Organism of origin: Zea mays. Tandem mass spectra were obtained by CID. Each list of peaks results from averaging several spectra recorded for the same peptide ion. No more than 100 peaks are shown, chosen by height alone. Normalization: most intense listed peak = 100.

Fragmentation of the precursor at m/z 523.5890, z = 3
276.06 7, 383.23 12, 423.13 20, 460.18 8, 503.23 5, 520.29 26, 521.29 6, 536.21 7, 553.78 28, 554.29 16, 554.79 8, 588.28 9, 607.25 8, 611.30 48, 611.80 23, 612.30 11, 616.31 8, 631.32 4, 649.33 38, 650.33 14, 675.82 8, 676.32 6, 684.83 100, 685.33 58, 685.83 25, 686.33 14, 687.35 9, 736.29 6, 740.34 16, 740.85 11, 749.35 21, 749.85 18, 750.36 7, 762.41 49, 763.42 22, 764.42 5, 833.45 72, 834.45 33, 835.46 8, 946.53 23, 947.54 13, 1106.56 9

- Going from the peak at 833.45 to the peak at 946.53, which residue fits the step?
  A gap of 113.08 fits leucine or isoleucine (L/I), residue mass 113.08.

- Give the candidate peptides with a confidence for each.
  AEFDC[+57.0215]LALEHHVK - very high, 99%

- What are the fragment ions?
  276.06 is internal DC[+57.0215], 383.23 is y3, 423.13 is internal FDC[+57.0215], 460.18 is internal DC[+57.0215]LA, 503.23 is internal EHHV, 520.29 is y4, 521.29 is y4 13C, 536.21 is internal FDC[+57.0215]L, 553.78 is y9++, 554.29 is y9++ 13C, 554.79 is y9++ 13C2, 611.30 is y10++, 611.80 is y10++ 13C, 612.30 is y10++ 13C2, 631.32 is y5-H2O, 649.33 is y5, 650.33 is y5 13C, 675.82 is y11-H2O++, 676.32 is y11-H2O++ 13C, 684.83 is y11++, 685.33 is y11++ 13C, 685.83 is y11++ 13C2, 686.33 is y11++ 13C3, 736.29 is b6, 740.34 is y12-H2O++, 740.85 is y12-H2O++ 13C, 749.35 is y12++, 749.85 is y12++ 13C, 750.36 is y12++ 13C2, 762.41 is y6, 763.42 is y6 13C, 764.42 is y6 13C2, 833.45 is y7, 834.45 is y7 13C, 835.46 is y7 13C2, 946.53 is y8, 947.54 is y8 13C, 1106.56 is y9

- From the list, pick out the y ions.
  y3, y4, y5, y6, y7, y8, y9, y10, y11 and y12.

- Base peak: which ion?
  The identity of the m/z 684.83 peak is y11++: the last 11 residues (FDCLALEHHVK), charge 2+.